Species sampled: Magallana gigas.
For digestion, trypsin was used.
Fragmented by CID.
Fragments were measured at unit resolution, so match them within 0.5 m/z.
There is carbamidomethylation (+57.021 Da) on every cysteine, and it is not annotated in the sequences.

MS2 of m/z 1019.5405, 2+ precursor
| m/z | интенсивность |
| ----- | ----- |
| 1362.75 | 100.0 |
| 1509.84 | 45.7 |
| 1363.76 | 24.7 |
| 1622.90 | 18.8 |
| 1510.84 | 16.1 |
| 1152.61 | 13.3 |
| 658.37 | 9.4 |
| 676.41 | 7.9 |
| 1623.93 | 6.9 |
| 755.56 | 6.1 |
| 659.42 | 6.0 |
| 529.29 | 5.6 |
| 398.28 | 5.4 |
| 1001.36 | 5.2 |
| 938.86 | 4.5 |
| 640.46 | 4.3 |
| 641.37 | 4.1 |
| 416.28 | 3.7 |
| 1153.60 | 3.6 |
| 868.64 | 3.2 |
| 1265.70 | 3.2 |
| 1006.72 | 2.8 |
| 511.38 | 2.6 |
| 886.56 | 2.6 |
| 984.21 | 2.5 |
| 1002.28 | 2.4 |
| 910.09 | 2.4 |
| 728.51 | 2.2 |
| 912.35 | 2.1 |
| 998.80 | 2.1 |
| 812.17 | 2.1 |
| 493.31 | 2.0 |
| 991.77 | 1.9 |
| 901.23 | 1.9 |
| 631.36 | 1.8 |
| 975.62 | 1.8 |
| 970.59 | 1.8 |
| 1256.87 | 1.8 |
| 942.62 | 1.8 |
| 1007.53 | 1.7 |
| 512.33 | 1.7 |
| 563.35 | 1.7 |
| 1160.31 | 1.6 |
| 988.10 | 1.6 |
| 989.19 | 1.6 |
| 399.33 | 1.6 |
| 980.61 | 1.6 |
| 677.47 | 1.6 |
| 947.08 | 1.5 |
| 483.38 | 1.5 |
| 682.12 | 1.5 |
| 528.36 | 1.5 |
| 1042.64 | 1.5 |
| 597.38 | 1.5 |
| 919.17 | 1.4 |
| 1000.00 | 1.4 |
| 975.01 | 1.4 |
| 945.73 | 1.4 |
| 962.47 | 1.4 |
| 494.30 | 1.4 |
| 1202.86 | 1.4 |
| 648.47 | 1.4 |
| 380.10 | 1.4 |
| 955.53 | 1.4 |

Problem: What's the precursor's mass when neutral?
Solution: With 1.00728 as the proton mass, (m/z − 1.00728) × 2 = 2037.066 Da.

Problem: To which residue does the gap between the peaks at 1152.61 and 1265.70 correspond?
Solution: Subtraction gives 113.09, which matches the residue mass of leucine or isoleucine (L/I) (113.08).

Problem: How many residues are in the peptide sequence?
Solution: 18 residues.

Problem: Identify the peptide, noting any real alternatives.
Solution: NSTIIFPLPIDVMATFMK
Est. probability: 0.99

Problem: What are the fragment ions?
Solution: y5+ 597.38; y6+ 728.51; y10+ 1152.61; y11+ 1265.70; y12+ 1362.75; y13+ 1509.84; y14+ 1622.90; y14++ 812.17; b4+ 416.28; b5+ 529.29; b6+ 676.41; b8+ 886.56; y16-H2O++ 910.09; b4-H2O+ 398.28; b5-H2O+ 511.38; b6-H2O+ 658.37; b6+ M+1 677.47; y10+ M+1 1153.60; y12+ M+1 1363.76; y13+ M+1 1510.84; y14+ M+1 1623.93

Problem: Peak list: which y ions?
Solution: y5, y6, y10, y11, y12, y13 and y14.

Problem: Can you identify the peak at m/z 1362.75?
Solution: You are looking at y12+ at m/z 1362.75, which corresponds to the last 12 residues (PLPIDVMATFMK), charge 1+.

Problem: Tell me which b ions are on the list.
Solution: b4, b5, b6 and b8.

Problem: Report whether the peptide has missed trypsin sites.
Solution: It has none.